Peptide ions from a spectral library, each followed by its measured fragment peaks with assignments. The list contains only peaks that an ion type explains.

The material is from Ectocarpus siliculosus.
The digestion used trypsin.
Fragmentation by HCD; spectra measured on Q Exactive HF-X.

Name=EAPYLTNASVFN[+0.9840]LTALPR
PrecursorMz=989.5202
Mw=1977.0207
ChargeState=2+
|m/z (Th)|Abund|Annotation|
|-----|-----|-----|
|136.076|686|imm Y|
|175.119|317|y1|
|233.129|654|int. PY-CO|
|261.124|770|int. PY|
|272.172|525|y2|
|280.131|243|b3-H2O|
|374.209|381|int. PYL|
|443.192|211|b4-H2O|
|475.254|205|int. PYLT|
|670.426|808|y6|
|785.457|432|y7|
|842.400|233|b8-H2O|
|889.481|267|y16^2+|
|932.527|795|y8|
|1031.598|253|y9|
|1118.624|841|y10|
|1189.666|419|y11|
|1303.713|598|y12|
|1404.752|999|y13|
|1517.837|280|y14|
END
ID confidence: very strong